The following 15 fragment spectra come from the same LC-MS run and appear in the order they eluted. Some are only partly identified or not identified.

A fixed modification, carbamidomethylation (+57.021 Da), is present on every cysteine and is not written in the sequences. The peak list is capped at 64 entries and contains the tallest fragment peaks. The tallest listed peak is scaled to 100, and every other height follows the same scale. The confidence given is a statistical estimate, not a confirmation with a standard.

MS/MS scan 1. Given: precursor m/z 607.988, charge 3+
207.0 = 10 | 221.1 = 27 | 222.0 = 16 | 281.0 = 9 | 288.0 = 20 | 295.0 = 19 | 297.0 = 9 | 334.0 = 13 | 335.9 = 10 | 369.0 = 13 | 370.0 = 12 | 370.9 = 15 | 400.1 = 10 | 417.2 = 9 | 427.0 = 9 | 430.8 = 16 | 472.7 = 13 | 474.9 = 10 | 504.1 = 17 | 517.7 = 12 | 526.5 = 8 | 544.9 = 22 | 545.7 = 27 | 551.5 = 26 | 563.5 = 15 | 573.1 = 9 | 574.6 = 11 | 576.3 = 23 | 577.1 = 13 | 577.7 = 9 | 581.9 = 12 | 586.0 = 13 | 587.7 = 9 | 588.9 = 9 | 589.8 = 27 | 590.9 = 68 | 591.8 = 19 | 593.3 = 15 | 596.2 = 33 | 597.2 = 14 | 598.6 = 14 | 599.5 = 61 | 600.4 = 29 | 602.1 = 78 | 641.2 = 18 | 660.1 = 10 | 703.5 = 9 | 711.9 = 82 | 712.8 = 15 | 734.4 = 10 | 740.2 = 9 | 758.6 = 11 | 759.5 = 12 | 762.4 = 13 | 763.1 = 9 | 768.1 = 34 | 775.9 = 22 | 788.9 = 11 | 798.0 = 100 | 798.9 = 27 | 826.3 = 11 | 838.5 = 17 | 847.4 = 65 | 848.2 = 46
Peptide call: KVATPEQAQEVHSELR 99%
Elemental formula: C77H128N24O27
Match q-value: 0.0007
Specificity: one end was not made by the enzyme
Peak assignments: y(2) = 288.0, b(4) or y(3)-NH3 = 400.1, y(3) = 417.2, y(4) = 504.1, b(11)²⁺ = 590.9, y(10)²⁺ = 598.6, parent-H2O³⁺ = 602.1, y(5) = 641.2, y(12)²⁺ = 711.9, y(6) = 740.2, y(13)²⁺ = 762.4, b(14)²⁺ = 768.1, y(14)²⁺ = 798.0, y(15)²⁺ = 847.4

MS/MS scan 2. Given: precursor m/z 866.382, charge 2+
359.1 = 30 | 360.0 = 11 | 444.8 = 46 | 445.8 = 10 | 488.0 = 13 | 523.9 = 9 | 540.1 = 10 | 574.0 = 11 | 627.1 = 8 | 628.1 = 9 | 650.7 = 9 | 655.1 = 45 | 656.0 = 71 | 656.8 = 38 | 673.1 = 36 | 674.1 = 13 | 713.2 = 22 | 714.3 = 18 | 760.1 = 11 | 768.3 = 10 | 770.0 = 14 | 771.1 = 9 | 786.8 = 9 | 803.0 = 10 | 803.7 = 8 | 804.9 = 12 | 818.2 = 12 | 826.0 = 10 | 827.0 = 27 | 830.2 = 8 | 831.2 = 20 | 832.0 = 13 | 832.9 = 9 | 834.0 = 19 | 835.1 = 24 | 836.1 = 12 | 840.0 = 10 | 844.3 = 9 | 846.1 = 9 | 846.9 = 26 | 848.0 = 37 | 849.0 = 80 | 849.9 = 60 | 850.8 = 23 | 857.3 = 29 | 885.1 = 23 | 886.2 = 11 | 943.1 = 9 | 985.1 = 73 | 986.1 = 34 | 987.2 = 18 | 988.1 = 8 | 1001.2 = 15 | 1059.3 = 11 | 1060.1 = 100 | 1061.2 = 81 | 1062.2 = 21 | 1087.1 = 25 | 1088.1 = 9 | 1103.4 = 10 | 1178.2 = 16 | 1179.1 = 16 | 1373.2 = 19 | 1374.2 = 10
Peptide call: AAAASSWSDN[+0.9840]GGPAESPR 95%
Elemental formula: C71H106N22O29
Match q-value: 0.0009
Peak assignments: y(3) = 359.1, y(4) = 488.0, b(7)-H2O = 627.1, y(6) = 656.0, y(6) iso1 = 656.8, y(7) = 713.2, y(8) = 770.0, y(8) iso1 = 771.1, b(9) = 846.9, parent-H2O²⁺ = 857.3, y(9) = 885.1, y(9) iso1 = 886.2, b(11)-H2O = 1001.2, y(11) = 1087.1, y(11) iso1 = 1088.1, b(15) = 1373.2, b(15) iso1 = 1374.2

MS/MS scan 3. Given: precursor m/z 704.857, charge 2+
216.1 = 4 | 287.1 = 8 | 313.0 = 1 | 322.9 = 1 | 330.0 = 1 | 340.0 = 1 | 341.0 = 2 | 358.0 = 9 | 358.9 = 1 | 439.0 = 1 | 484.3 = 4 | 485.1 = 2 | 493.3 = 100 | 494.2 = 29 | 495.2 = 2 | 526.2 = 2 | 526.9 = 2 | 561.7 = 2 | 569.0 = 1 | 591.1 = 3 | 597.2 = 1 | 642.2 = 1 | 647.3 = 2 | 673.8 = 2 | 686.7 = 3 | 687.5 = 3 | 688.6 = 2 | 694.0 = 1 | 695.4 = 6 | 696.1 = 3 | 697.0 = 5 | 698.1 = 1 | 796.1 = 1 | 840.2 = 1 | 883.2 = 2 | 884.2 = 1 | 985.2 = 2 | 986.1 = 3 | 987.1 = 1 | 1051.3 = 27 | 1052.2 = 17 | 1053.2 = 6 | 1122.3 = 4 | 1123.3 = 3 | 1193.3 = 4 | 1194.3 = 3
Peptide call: SQAAPASVGASTFSK 99%
Elemental formula: C60H97N17O22
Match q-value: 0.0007
Specificity: one end was not made by the enzyme
Peak assignments: b(3) = 287.1, b(4)-NH3 = 341.0, b(4) = 358.0, b(4) iso1 = 358.9, y(7) = 697.0, y(7) iso1 = 698.1, y(11) = 1051.3, y(11) iso1 = 1052.2, y(12) = 1122.3, y(12) iso1 = 1123.3, y(13) = 1193.3, y(13) iso1 = 1194.3

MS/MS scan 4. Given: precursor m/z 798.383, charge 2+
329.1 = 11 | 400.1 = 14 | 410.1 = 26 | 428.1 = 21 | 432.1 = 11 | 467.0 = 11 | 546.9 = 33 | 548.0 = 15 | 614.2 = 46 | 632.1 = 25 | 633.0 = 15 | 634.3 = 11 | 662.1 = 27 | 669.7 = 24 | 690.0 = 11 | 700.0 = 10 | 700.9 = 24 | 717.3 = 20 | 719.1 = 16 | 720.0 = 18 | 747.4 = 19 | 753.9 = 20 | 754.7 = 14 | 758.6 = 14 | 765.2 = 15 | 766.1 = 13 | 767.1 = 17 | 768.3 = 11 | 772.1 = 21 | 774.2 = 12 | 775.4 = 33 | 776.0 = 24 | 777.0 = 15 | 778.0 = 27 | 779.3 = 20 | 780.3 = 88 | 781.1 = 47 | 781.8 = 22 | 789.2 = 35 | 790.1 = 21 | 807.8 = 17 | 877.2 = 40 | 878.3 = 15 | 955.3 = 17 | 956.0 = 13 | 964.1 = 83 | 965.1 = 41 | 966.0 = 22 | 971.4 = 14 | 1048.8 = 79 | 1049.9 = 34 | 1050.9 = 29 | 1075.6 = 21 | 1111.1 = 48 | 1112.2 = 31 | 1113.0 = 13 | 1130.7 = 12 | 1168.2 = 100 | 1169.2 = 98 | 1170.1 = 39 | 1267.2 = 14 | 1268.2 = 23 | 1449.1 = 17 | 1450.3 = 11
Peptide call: GTVAVGFSTNDN[+0.9840]GEVK 95%
Elemental formula: C67H106N18O27
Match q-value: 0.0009
Peak assignments: b(4) = 329.1, a(5) = 400.1, b(5)-H2O = 410.1, b(5) = 428.1, y(4) = 432.1, b(6)-H2O = 467.0, y(5) = 546.9, y(5) iso1 = 548.0, b(7)-H2O = 614.2, b(7) = 632.1, y(12)²⁺ = 634.3, y(6) = 662.1, y(13)²⁺ = 669.7, b(8) = 719.1, y(7) = 776.0, y(7) iso1 = 777.0, parent-H2O²⁺ = 789.2, y(8) = 877.2, y(8) iso1 = 878.3, y(9) = 964.1, y(9) iso1 = 965.1, y(10) = 1111.1, y(10) iso1 = 1112.2, y(11) = 1168.2, y(12) = 1267.2

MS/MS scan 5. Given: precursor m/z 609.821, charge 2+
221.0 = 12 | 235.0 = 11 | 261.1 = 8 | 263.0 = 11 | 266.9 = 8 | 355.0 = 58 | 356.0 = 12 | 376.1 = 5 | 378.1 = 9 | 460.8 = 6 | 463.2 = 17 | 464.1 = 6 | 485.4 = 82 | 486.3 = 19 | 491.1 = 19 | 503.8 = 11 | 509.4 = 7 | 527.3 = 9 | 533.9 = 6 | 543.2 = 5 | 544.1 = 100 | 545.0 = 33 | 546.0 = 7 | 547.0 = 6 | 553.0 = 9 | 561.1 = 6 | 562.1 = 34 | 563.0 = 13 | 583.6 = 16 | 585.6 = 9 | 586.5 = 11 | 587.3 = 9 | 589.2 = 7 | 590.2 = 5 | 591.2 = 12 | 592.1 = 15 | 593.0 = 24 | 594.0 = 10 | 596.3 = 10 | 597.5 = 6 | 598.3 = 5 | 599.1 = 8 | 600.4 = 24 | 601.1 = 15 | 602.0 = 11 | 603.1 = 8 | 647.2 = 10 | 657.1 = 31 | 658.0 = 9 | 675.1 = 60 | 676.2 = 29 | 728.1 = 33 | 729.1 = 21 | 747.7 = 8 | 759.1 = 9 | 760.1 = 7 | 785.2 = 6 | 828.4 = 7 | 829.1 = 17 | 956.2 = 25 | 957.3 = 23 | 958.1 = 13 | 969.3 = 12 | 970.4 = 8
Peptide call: YVDIAIPAN[+0.9840]NK 85% / YVDIAIPANN[+0.9840]K 15%
Elemental formula: C55H87N13O18
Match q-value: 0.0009
Peak assignments (first sequence): a(2) = 235.0, y(2) = 261.1, b(2) = 263.0, y(3) = 376.1, b(3) = 378.1, b(4) = 491.1, y(5) = 544.1, y(5) iso1 = 545.0, b(5) = 562.1, b(5) iso1 = 563.0, a(6) = 647.2, y(6) = 657.1, y(6) iso1 = 658.0, b(6) = 675.1, b(6) iso1 = 676.2, y(7) = 728.1, y(9) = 956.2

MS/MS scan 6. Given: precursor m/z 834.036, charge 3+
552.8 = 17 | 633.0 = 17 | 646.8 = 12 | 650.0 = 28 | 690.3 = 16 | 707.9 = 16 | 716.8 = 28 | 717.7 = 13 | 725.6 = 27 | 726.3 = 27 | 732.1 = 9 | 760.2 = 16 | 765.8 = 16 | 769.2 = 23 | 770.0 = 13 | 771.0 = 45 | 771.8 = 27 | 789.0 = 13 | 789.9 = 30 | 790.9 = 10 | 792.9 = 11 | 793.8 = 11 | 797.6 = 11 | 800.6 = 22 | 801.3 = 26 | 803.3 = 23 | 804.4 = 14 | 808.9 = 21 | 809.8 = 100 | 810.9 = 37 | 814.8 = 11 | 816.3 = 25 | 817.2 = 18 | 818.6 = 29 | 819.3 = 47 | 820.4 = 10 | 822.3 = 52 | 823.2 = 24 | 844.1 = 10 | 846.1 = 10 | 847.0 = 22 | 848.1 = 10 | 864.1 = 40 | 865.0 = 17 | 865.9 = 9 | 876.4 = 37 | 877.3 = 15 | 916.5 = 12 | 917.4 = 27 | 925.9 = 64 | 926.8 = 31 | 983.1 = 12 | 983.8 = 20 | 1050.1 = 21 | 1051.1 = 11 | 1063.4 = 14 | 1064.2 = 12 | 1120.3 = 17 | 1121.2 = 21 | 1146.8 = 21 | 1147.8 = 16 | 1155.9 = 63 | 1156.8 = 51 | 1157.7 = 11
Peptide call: WLATDKEPYSTSASVDVDCNANG 99%
Elemental formula: C105H158N28O41S
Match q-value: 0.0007
Specificity: one end was not made by the enzyme
Peak assignments: y(6) = 650.0, b(12)²⁺ = 690.3, b(15)-H2O²⁺ = 809.8, b(15)²⁺ = 819.3, y(8) = 864.1, y(8) iso1 = 865.0, b(16)²⁺ = 876.4, b(17)²⁺ = 925.9, b(21)²⁺ = 1155.9

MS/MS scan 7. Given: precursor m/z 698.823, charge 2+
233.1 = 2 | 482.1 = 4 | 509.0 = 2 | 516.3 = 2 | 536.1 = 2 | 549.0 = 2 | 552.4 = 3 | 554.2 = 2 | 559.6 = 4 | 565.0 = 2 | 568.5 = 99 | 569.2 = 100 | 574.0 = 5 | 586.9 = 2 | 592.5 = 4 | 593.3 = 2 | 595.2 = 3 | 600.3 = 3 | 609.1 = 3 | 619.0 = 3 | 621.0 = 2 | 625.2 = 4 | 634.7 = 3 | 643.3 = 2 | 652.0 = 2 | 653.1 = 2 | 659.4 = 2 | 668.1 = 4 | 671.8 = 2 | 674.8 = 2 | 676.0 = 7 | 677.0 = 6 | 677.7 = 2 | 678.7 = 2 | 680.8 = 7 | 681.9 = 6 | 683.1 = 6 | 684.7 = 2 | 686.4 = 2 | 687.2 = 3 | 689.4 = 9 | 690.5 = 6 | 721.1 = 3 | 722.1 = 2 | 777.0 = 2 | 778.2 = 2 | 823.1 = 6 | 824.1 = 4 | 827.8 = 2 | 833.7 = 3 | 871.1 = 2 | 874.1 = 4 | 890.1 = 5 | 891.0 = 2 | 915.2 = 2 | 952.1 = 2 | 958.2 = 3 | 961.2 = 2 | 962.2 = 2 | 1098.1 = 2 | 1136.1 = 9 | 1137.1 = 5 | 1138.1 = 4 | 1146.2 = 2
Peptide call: FLPSEFGN[+0.9840]DVDR 90%
Elemental formula: C62H89N15O22
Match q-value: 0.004
Peak assignments: a(2) = 233.1, y(10)²⁺ = 569.2, b(5) = 574.0, y(5) = 619.0, y(11)²⁺ = 625.2, y(6) = 676.0, parent-H2O²⁺ = 689.4, b(6) = 721.1, b(7) = 778.2, y(7) = 823.1, y(7) iso1 = 824.1, y(8) = 952.1, y(10) = 1136.1, y(10) iso1 = 1137.1

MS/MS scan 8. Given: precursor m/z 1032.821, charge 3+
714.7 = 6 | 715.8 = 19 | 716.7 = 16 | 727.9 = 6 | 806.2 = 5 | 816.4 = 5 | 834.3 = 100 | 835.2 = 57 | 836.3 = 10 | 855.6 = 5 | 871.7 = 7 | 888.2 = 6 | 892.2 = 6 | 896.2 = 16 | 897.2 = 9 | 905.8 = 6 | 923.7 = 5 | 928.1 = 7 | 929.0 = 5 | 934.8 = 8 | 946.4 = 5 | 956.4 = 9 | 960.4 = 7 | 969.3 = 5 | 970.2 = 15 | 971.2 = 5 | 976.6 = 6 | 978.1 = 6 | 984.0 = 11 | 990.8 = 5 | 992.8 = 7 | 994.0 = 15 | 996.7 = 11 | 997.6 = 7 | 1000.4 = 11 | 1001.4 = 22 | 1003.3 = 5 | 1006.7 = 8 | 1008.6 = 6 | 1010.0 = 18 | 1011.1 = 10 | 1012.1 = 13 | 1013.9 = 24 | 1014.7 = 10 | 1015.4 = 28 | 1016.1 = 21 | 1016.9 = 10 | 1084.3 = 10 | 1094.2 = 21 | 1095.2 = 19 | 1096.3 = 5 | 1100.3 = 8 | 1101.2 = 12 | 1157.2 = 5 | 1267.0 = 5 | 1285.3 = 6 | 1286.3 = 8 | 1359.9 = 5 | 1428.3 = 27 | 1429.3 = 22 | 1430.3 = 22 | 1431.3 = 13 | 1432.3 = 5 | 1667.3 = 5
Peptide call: VSTVHSM[+15.9949]AVLGQSDPPSTGAFNPAYADTMK with an M+1 precursor 90%
Elemental formula: C133H207N35O46S2
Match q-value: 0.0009
Peak assignments: b(14)²⁺ = 714.7, y(6) = 727.9, y(16)²⁺ = 834.3, y(8) = 896.2, y(8) iso1 = 897.2, b(18)²⁺ = 905.8, b(9) = 928.1, b(20)²⁺ or y(28)³⁺ = 970.2, y(9) = 1010.0, y(9) iso1 = 1011.1, y(21)²⁺ = 1084.3, b(22)²⁺ = 1100.3, y(10) = 1157.2, y(12) = 1285.3, y(25)²⁺ = 1286.3, b(14) = 1428.3, b(14) iso1 = 1429.3, y(16) = 1667.3

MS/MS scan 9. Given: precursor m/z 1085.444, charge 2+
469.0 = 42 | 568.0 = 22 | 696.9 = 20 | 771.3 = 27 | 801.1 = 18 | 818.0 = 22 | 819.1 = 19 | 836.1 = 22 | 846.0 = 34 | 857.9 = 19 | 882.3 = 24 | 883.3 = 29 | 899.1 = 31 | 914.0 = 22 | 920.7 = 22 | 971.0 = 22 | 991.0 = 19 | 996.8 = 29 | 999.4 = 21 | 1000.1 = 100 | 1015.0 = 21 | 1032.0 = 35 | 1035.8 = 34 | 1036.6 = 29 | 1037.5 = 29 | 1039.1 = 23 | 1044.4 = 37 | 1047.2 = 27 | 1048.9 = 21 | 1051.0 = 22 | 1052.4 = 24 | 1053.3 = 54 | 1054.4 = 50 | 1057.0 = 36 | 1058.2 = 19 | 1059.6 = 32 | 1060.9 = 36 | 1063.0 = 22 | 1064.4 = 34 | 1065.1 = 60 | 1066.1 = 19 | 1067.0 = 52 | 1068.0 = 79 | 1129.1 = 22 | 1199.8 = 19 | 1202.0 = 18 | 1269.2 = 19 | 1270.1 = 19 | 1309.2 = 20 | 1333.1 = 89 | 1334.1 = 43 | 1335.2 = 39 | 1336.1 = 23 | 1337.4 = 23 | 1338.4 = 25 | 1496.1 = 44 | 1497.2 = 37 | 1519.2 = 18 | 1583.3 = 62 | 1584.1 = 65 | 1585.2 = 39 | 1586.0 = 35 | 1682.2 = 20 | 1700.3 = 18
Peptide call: GIGDGSVSYGM[+15.9949]DDSDDIYMR with an M+1 precursor 85%
Elemental formula: C88H133N23O37S2
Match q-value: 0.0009
Peak assignments: y(3) = 469.0, b(7)-H2O = 568.0, y(5) = 696.9, b(9)-H2O = 818.0, b(9) = 836.1, y(7) = 899.1, y(16)²⁺ = 914.0, y(18)²⁺ = 1000.1, y(9) = 1129.1, y(11) = 1333.1, y(11) iso1 = 1334.1, y(13) = 1583.3, y(13) iso1 = 1584.1, b(17) = 1700.3

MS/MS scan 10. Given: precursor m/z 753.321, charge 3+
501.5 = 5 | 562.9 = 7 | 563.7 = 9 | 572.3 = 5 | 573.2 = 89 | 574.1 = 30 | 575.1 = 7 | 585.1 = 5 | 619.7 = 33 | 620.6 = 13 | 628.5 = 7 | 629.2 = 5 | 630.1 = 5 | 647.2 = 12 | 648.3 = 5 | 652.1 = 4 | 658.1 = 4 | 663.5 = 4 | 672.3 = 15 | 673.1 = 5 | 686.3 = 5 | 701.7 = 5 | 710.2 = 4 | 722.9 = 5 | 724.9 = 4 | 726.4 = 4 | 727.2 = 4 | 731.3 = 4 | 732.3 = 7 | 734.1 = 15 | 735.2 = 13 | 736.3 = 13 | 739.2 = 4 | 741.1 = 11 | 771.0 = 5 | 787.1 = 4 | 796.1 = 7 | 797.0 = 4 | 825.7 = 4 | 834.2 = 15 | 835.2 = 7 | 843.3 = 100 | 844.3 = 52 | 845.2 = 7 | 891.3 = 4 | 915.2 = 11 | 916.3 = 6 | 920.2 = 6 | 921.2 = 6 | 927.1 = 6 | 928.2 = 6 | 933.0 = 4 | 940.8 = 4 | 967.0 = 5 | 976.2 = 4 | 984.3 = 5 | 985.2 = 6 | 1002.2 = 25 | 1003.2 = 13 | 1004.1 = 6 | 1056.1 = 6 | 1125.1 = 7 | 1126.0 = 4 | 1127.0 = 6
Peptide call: ECQCFAMESISN[+0.9840]NIPSVDR 60% / ECQCFAMESISNN[+0.9840]IPSVDR 35%
Peak assignments (first sequence): y(5) = 573.2, y(5) iso1 = 574.1, b(10)-H2O²⁺ = 619.7, b(11)²⁺ = 672.3, y(6) = 686.3, b(5) = 724.9, b(6) = 796.1, b(6) iso1 = 797.0, b(14)-H2O²⁺ = 834.2, b(14)²⁺ = 843.3, y(8) = 915.2, y(8) iso1 = 916.3, b(7) = 927.1, y(9) = 1002.2, y(9) iso1 = 1003.2

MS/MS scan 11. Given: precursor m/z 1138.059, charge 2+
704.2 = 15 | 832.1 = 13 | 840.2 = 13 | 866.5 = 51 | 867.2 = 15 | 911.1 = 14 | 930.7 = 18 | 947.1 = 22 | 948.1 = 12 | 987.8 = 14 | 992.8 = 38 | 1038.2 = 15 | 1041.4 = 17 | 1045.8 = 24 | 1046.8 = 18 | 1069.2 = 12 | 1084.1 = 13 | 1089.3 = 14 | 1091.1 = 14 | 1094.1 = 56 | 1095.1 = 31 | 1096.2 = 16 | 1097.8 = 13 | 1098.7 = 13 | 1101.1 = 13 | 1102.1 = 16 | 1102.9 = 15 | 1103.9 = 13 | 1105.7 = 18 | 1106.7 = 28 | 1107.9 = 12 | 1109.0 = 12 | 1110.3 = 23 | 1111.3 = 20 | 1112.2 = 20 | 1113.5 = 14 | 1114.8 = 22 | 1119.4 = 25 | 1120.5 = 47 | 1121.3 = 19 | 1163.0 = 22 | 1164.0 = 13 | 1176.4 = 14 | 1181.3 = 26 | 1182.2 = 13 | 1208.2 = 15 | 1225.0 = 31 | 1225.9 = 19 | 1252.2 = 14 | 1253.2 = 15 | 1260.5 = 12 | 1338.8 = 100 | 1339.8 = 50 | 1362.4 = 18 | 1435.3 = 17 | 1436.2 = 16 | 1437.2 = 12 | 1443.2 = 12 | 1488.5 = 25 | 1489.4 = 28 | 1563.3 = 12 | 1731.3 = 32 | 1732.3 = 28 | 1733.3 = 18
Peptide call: ALTEEPAGADLIFDQGDNITGK 45%
Peak assignments: y(7) = 704.2, y(8) = 832.1, b(9) = 840.2, y(17)²⁺ = 866.5, y(18)²⁺ = 930.7, y(9) = 947.1, y(9) iso1 = 948.1, y(20)²⁺ = 1045.8, y(10) = 1094.1, y(10) iso1 = 1095.1, b(12) = 1181.3, b(12) iso1 = 1182.2, y(13) = 1435.3, y(13) iso1 = 1436.2, b(14) = 1443.2, y(14)-NH3 = 1489.4

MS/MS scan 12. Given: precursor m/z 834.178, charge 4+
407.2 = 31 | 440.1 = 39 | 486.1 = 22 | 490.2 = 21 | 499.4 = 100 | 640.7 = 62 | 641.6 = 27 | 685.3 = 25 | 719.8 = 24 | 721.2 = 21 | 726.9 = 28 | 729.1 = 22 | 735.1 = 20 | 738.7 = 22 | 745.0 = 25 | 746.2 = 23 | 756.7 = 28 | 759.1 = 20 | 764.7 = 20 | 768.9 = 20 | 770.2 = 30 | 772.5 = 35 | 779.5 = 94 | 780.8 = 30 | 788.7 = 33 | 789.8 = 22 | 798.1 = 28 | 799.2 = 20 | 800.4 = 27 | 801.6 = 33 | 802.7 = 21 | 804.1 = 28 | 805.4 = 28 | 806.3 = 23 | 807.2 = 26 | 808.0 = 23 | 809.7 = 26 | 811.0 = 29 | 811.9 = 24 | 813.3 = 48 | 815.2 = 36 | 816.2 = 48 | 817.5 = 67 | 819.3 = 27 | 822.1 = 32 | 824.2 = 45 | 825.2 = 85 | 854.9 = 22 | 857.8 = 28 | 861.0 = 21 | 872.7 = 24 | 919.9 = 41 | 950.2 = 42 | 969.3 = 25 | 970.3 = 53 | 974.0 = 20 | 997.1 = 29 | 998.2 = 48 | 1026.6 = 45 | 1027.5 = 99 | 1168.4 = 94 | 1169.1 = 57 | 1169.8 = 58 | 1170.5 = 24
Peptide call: ITSHNPKPDNLYTLLMVDPDAPSPTEPTLR with an M+1 precursor 90%
Elemental formula: C147H234N38O48S
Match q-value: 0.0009
Peak assignments: y(4) = 486.1, b(18)³⁺ = 685.3, b(21)³⁺ = 779.5, b(14)²⁺ = 798.1, y(7) or y(15)²⁺ = 813.3, b(15)²⁺ = 854.9, b(16)²⁺ = 919.9, b(26)³⁺ = 950.2, b(18)²⁺ = 1027.5, b(21)²⁺ = 1168.4

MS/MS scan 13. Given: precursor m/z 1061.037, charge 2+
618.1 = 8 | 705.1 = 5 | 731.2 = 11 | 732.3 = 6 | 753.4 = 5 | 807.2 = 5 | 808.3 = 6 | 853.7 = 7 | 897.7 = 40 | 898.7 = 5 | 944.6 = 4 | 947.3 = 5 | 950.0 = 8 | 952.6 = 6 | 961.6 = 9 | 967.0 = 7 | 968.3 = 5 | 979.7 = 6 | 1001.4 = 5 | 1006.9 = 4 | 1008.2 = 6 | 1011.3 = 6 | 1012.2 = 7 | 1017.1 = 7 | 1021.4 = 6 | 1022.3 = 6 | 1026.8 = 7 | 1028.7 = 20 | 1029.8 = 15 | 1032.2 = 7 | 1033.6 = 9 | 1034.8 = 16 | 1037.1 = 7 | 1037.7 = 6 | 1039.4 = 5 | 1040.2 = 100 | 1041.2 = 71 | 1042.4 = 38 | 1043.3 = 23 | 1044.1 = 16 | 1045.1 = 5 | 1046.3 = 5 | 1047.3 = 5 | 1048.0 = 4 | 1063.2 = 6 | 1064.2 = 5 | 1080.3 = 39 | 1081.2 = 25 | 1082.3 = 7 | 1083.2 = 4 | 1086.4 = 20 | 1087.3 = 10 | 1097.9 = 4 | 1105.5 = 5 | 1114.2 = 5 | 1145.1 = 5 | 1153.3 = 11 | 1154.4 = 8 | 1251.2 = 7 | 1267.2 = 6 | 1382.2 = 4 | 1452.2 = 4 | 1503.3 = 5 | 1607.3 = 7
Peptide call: no peptide assigned

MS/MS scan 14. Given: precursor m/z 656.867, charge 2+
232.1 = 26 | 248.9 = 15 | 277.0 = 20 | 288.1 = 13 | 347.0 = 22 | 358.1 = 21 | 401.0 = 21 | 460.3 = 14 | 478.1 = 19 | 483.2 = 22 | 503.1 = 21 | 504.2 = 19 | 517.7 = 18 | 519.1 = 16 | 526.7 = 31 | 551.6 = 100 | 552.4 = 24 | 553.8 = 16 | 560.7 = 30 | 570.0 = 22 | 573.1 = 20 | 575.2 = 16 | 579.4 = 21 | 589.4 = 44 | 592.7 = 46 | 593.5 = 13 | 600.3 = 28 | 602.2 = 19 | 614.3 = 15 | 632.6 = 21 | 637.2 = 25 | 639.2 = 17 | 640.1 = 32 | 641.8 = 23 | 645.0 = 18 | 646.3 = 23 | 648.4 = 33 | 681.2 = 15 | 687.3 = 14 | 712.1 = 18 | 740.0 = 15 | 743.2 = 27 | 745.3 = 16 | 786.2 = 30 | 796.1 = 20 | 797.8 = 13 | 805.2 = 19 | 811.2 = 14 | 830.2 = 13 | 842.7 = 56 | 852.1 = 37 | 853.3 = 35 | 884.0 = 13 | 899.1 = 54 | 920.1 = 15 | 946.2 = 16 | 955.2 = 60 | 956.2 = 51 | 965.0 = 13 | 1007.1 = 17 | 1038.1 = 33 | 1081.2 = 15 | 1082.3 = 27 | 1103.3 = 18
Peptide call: LPFPDGILIN[+0.9840]GR 70% / LPFPDGLLIN[+0.9840]GR 25%
Peak assignments (first sequence): y(2) = 232.1, y(3) = 347.0, b(3) = 358.1, y(9)²⁺ = 478.1, y(10)²⁺ = 551.6, b(5) = 570.0, y(5) = 573.1, y(11)²⁺ = 600.3, b(7) = 740.0, y(7) = 743.2, y(9) = 955.2, b(10) = 1081.2

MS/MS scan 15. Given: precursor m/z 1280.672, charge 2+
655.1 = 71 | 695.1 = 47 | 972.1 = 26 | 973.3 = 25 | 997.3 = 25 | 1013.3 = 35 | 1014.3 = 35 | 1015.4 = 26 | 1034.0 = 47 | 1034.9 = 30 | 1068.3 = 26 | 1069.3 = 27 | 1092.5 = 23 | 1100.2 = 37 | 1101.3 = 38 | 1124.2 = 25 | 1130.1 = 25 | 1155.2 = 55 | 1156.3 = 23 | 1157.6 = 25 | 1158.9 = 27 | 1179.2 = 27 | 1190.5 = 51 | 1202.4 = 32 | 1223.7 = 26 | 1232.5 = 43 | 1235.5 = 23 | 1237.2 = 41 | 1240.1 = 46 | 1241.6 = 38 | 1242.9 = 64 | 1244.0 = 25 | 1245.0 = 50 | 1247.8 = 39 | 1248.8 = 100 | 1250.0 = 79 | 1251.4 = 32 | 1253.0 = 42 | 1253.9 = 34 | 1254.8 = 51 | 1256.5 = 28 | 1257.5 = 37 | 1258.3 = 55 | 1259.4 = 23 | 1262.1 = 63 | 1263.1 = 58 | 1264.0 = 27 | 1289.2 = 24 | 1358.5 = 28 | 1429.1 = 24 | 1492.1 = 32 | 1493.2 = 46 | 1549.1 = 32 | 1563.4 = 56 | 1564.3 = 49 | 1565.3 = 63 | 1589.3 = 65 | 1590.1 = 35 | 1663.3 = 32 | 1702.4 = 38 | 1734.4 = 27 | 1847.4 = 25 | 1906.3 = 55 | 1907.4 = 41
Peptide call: SINNANVLAVAGM[+15.9949]STSPETAIEILK with an M+1 precursor 55%
Peak assignments: b(14) = 1358.5

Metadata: Untargeted LC-MS runs of samples labelled Opuntia (prickly pear cactus), in two groups coded E and EndoR that were acquired on different occasions. Peptides were produced with trypsin as the protease. Fragmentation used: CID. Expect fragment mass errors of up to 0.5 m/z.